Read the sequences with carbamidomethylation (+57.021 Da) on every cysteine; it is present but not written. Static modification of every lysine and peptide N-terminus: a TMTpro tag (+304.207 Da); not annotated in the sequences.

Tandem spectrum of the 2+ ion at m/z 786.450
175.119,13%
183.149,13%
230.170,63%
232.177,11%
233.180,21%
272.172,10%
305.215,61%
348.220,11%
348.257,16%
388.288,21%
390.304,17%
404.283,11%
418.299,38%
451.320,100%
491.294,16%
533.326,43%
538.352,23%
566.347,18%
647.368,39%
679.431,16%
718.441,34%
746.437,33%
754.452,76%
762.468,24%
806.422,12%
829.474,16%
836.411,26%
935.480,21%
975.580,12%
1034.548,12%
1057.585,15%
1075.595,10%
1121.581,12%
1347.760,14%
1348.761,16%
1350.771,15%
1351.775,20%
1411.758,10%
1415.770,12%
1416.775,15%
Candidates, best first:
1. LDNVM(ox)LDK, very strong, 99%
Modified residues: oxidation on M5
Chemical formula: C56[13C]14H120N12[15N]4O21S
Theoretical neutral mass: 1570.8886 Da
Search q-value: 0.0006
Protein match: Protein kinase C delta type (Prkcd, P09215)
Precursor neutral mass: 1570.885 Da
Assignments:
* 451.320 = y1
* 754.452 = precursor-64^2
* 305.215 = whole tag
* 533.326 = b2
* 647.368 = b3
* 418.299 = b1
* 718.441 = a4
* 746.437 = b4
* 762.468 = y4-64
* 566.347 = y2
* 390.304 = a1
* 829.474 = b5-64
* 679.431 = y3
* 1057.585 = b7-64
* 975.580 = y6-64
* 1121.581 = b7

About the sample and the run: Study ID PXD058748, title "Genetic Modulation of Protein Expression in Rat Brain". The material is from Rattus norvegicus. Recorded for this sample: material: whole brain. Digestion protease: trypsin. Tandem mass spectra were obtained on Orbitrap Fusion by means of HCD fragmentation.